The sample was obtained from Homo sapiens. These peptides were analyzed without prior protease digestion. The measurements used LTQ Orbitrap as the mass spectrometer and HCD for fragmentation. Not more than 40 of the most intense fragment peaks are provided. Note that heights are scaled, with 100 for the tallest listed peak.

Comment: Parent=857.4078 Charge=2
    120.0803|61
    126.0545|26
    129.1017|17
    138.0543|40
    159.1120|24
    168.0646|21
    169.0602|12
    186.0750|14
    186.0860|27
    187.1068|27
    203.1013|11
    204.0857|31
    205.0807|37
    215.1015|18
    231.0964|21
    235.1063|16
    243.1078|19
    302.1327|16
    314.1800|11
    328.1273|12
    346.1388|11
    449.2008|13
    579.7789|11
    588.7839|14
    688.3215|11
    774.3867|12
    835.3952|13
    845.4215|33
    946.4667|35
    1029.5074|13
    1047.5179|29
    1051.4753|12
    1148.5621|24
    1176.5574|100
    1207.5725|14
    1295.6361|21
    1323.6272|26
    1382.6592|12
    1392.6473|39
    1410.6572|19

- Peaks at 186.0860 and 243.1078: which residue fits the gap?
  The step is 57.0218; glycine (G) has residue mass 57.0215 and matches it.

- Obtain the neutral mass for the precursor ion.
  1712.801 Da, the result of (m/z minus 1.00728) times 2.

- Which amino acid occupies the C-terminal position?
  The residue is alanine (A).

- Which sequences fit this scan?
  GQGVFREATTEFSVDA, 0.99

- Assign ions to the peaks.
  120.0803 [immonium F]; 159.1120 [int(SV-CO)]; 169.0602 [b2-NH3]; 186.0860 [b2]; 187.1068 [int(SV)]; 203.1013 [int(TT)]; 205.0807 [y2]; 215.1015 [int(VD)]; 231.0964 [int(TE)]; 235.1063 [int(FS)]; 243.1078 [b3]; 302.1327 [int(EAT)]; 449.2008 [int(FSVD)]; 579.7789 [b11-H2O++]; 588.7839 [b11++]; 774.3867 [b7]; 845.4215 [b8]; 946.4667 [b9]; 1029.5074 [b10-H2O]; 1047.5179 [b10]; 1148.5621 [a11]; 1176.5574 [b11]; 1295.6361 [a12]; 1323.6272 [b12]; 1382.6592 [a13]; 1392.6473 [b13-H2O]; 1410.6572 [b13]

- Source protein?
  Filamin-A (FLNA, P21333), residues 1267 to 1282.

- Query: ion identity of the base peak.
  Ion b11 is the peak at m/z 1176.5574: the first 11 residues (GQGVFREATTE), charge 1+.

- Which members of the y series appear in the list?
  y2.

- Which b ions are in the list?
  b2, b3, b7, b8, b9, b10, b11, b12 and b13.